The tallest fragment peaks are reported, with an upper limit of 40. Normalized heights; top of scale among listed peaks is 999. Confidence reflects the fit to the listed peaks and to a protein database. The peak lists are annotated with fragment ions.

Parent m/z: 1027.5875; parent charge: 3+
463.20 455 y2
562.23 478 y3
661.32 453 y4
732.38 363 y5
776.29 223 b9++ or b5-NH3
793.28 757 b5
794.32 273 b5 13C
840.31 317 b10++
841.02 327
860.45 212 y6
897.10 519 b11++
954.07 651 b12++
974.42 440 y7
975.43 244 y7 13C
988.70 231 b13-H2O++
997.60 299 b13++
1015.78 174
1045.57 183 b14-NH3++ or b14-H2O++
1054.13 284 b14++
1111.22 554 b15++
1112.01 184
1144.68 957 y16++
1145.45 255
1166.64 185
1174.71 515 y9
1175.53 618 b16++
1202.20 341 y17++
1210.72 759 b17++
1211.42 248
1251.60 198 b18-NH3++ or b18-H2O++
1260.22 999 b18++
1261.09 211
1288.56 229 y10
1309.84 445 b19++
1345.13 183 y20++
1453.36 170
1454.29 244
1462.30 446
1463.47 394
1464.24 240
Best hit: (+229.16)-YTALDK(+229.16)WTNQLNSLNQAVVSK(+229.16) [99%]
Chemical formula: C130[13C]12H229N32[15N]3O40
Calculated monoisotopic mass: 3079.7275 Da
Mass error: +4.3 ppm
Matched intensity: 80%
Bonds covered: 13 of 20
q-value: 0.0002
Protein: COP9 signalosome complex subunit 2 (COPS2, P61201)
Neutral mass: 3079.741 Da

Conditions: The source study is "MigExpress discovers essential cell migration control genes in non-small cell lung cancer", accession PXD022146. Sample species: Homo sapiens. Urea lysis, in-solution tryptic digestion, SepPAK cleanup, TMT10plex labelling, trimodal mixed-mode fractionation into 32 fractions; DDA multi-notch MS3 on Orbitrap Fusion Lumos, 1 h gradient per fraction. Conditions of this sample: material: cultured cells (cell lysate); medium: RPMI with 10% FBS. Proteins were subjected to digestion with trypsin. Setup: Orbitrap Fusion Lumos, CID. Fragments were measured at unit resolution, so match them within 0.5 m/z.